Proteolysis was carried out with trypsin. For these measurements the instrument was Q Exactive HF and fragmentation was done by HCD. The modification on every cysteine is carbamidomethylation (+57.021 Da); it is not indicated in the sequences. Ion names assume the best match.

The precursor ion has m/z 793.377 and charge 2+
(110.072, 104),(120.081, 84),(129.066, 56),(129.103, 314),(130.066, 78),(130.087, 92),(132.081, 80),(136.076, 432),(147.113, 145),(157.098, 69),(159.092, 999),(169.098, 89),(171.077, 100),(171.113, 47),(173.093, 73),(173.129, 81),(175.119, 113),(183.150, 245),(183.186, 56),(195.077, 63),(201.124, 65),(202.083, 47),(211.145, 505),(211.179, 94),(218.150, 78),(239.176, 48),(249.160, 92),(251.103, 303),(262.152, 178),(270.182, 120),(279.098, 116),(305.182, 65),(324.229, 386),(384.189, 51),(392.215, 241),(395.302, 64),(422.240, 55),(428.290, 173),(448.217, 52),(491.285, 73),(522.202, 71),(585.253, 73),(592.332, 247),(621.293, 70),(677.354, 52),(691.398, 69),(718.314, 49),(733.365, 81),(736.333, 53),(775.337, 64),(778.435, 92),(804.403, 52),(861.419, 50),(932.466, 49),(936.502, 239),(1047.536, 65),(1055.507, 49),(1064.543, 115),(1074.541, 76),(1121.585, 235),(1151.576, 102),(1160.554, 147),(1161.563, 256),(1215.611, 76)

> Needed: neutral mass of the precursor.
Neutral mass = 2 × (m/z − 1.00728) = 1584.739 Da.

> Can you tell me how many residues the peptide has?
Residue count: 15.

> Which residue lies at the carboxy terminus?
The residue is lysine (K).

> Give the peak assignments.
129.103 = y1-H2O, 130.087 = y1-NH3, 136.076 = immonium Y, 147.113 = y1, 159.092 = immonium W, 201.124 = y2-NH3, 218.150 = y2, 251.103 = a2, 279.098 = b2, 305.182 = y3, 392.215 = y4, 491.285 = y5, 522.202 = b4, 592.332 = y6, 691.398 = y7, 778.435 = y8, 936.502 = y10, 1047.536 = y11-NH3, 1121.585 = y12

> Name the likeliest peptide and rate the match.
DYWGQGTSVTVSSAK
Match confidence: 0.99

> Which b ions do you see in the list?
b2 and b4.